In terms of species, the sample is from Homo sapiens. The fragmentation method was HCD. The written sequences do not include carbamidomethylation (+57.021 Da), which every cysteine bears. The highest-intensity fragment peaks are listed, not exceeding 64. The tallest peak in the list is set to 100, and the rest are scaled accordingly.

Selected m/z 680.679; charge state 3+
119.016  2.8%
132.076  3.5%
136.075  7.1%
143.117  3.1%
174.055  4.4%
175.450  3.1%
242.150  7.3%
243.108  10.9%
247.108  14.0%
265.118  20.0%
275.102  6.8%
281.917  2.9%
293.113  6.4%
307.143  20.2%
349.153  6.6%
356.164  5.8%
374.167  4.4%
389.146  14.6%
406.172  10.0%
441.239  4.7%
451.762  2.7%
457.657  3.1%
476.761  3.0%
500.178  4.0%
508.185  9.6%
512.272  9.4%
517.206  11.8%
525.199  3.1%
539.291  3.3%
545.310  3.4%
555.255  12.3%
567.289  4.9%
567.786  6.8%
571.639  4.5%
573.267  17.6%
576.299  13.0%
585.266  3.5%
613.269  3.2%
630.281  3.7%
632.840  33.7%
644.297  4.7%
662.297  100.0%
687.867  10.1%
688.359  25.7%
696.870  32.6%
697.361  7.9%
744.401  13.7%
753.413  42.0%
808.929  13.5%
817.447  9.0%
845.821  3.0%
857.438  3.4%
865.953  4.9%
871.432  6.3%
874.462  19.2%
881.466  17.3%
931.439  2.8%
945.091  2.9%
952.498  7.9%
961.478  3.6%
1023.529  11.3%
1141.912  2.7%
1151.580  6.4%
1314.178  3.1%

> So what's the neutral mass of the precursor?
2039.015 Da, which is the difference m/z − 1.00728 multiplied by 3.

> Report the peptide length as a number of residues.
Number of residues: 17.

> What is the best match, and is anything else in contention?
EYNQLQLQAAHAQEQIR
Confidence in the match: secure

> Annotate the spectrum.
imm. Y (136.075); int QL (242.150); int NQ (243.108); a2 (265.118); b2-H2O (275.102); b2 (293.113); b3-H2O (389.146); int YNQ (406.172); y7^2 (441.239); y9^2 (512.272); b4-H2O (517.206); y4 (545.310); y10-H2O^2 (567.289); y10-NH3^2 (567.786); y10^2 (576.299); b5-H2O (630.281); y11^2 (632.840); y12-H2O^2 (687.867); y12-NH3^2 (688.359); y12^2 (696.870); y6 (744.401); y13^2 (753.413); y14-NH3^2 (808.929); y14^2 (817.447); y15-NH3^2 (865.953); b7-H2O (871.432); y15^2 (874.462); y7 (881.466); y8 (952.498); y9 (1023.529); y10 (1151.580)